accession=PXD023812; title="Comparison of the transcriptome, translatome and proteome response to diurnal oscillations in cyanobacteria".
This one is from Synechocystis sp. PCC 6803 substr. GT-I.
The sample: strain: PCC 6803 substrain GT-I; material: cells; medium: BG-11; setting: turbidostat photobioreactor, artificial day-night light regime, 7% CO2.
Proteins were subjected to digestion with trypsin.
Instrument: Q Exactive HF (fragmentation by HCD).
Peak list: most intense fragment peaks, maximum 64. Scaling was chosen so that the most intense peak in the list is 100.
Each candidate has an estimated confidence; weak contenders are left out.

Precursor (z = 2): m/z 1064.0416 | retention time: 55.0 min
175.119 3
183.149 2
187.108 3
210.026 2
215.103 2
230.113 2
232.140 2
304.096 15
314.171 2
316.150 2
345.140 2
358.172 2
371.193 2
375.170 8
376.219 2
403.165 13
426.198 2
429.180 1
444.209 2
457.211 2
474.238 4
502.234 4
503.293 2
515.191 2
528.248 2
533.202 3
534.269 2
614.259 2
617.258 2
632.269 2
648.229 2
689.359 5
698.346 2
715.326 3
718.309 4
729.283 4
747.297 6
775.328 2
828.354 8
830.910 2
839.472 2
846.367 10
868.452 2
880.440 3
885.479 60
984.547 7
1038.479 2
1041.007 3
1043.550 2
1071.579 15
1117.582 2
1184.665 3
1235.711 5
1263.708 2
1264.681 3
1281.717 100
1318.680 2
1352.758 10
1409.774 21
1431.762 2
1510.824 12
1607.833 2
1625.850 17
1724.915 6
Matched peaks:
- y1 +R, 175.119
- y2 +G, 232.140
- y5 +GTL, 503.293
- y7 +GT[Formyl], 689.359
- y9 +PV, 885.479
- y10 +V, 984.547
- y11 +S, 1071.579
- y12 +I, 1184.665
- y13 +P, 1281.717
- y14 +A, 1352.758
- y15 +G, 1409.774
- y16 +T, 1510.824
- y17 +D, 1625.850
- y18 +V, 1724.915
- b3 +GMD, 304.096
- b4 +V, 403.165
- b5 +V, 502.234
- b6 +D, 617.258
- b7 +T, 718.309
- b8 +G, 775.328
- b9 +A, 846.367
- y9-NH3, 868.452
- y13-H2O, 1263.708
- y13-NH3, 1264.681
- y17-H2O, 1607.833
- b9-H2O, 828.354
- a4, 375.170
- a5, 474.238
- internal SV, 187.108
- internal DV, 215.103
- internal TGA, 230.113
- internal DVV, 314.171
- internal VDT, 316.150
- internal DTGA, 345.140
What it could be: {"GMDVVDTGAPISVPVGT[Formyl]GTLGR": "85%"}
Modifications: formylation on T17 | Precursor mass error: +0.4 ppm | Matched intensity: 84% | Bonds covered: 15 of 21 | Protein match: ATP synthase subunit beta (atpD, P26527) | Observed mass: 2126.069 Da